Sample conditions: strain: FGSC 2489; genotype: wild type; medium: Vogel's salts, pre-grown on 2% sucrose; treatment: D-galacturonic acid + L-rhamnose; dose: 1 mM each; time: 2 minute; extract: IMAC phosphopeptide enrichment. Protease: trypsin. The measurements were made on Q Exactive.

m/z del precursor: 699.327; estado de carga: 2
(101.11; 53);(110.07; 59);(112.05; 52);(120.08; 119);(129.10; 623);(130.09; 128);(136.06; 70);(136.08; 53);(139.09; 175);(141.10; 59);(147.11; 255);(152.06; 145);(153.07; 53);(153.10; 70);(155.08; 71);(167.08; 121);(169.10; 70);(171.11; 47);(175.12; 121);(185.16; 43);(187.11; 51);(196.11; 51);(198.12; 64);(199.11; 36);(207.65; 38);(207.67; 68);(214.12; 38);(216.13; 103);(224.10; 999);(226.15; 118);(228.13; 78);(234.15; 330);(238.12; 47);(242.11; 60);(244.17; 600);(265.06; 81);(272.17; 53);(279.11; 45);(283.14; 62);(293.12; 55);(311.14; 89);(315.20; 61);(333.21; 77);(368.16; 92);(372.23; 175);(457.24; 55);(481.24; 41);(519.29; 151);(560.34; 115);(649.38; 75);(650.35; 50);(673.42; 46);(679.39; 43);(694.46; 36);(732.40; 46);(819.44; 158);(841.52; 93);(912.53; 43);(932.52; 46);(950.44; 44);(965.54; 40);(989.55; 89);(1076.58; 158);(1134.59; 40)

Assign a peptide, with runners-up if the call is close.
S(+79.97)PGSGLSNVFGAPK 99%

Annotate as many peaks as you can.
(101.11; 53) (K immonium);(110.07; 59) (unassigned);(112.05; 52) (unassigned);(120.08; 119) (F immonium);(129.10; 623) (y1-H2O);(130.09; 128) (y1-NH3);(136.06; 70) (unassigned);(136.08; 53) (unassigned);(139.09; 175) (unassigned);(141.10; 59) (internal AP-CO);(147.11; 255) (y1);(152.06; 145) (unassigned);(153.07; 53) (unassigned);(153.10; 70) (unassigned);(155.08; 71) (internal PG);(167.08; 121) (b2-H3PO4);(169.10; 70) (internal AP);(171.11; 47) (internal GL);(175.12; 121) (unassigned);(185.16; 43) (unassigned);(187.11; 51) (unassigned);(196.11; 51) (unassigned);(198.12; 64) (unassigned);(199.11; 36) (unassigned);(207.65; 38) (unassigned);(207.67; 68) (unassigned);(214.12; 38) (internal NV);(216.13; 103) (unassigned);(224.10; 999) (b3-H3PO4);(226.15; 118) (y2-H2O);(228.13; 78) (unassigned);(234.15; 330) (unassigned);(238.12; 47) (unassigned);(242.11; 60) (internal PGS);(244.17; 600) (y2);(265.06; 81) (b2);(272.17; 53) (unassigned);(279.11; 45) (unassigned);(283.14; 62) (unassigned);(293.12; 55) (unassigned);(311.14; 89) (b4-H3PO4);(315.20; 61) (y3);(333.21; 77) (unassigned);(368.16; 92) (b5-H3PO4);(372.23; 175) (y4);(457.24; 55) (unassigned);(481.24; 41) (b6-H3PO4);(519.29; 151) (y5);(560.34; 115) (unassigned);(649.38; 75) (unassigned);(650.35; 50) (unassigned);(673.42; 46) (unassigned);(679.39; 43) (unassigned);(694.46; 36) (unassigned);(732.40; 46) (y7);(819.44; 158) (y8);(841.52; 93) (unassigned);(912.53; 43) (unassigned);(932.52; 46) (y9);(950.44; 44) (unassigned);(965.54; 40) (unassigned);(989.55; 89) (y10);(1076.58; 158) (y11);(1134.59; 40) (unassigned)

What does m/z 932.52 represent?
m/z 932.52 is y9: the last 9 residues (LSNVFGAPK), charge 1+.